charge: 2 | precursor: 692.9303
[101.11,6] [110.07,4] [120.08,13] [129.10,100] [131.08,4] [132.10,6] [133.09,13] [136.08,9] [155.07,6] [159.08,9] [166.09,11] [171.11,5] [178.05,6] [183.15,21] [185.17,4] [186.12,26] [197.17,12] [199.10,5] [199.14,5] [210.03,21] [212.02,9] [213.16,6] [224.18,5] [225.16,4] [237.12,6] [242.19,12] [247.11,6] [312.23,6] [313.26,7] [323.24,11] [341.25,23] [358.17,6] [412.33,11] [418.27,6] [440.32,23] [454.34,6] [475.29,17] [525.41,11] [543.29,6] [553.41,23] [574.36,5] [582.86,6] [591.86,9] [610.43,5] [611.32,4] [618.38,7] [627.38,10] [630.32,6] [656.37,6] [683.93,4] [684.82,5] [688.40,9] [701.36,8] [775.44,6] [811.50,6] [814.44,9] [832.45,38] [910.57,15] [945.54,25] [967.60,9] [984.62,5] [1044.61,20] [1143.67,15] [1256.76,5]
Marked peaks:
a1: 101.11
internal SA-28: 131.08
y1: 132.10
internal SA: 159.08
internal LG: 171.11
internal LV-28: 185.17
internal GK: 186.12
internal VV: 199.14
internal LV: 213.16
b2-18: 224.18
b2-17: 225.16
b2: 242.19
internal LVV: 312.23
a3: 313.26
b3-18: 323.24
b3: 341.25
a4: 412.33
y4: 418.27
b4: 440.32
y5: 475.29
a5: 525.41
b5: 553.41
y6: 574.36
b13-18^2+: 582.86
b13^2+: 591.86
b6: 610.43
b14-18^2+: 618.38
b14^2+: 627.38
prec-18^2+: 683.93
y8: 688.40
y9: 775.44
b9: 811.50
y10-18: 814.44
y10: 832.45
b10: 910.57
y11: 945.54
b11: 967.60
y12: 1044.61
y13: 1143.67
y14: 1256.76
Peptide: KLVVLGSGGVGKSAL [near certain]
PTMs: none
Formula: C62H113N17O18
Calculated mass: 1383.8449 Da
Matched intensity: 59%
Neutral mass: 1383.846 Da
Order not fixed by the main ion series: K12-S13

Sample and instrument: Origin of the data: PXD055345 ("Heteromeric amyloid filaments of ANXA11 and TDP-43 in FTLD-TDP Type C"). The biological source of the sample is Homo sapiens. Experimental condition: material: prefrontal cortex, sarkosyl-insoluble filament extract; clinical group: FTLD-TDP type C; extract: sarkosyl-insoluble, chymotrypsin digest; fraction: 3. The peptides result from digestion with chymotrypsin. How were the spectra acquired? On Q Exactive Plus, using HCD.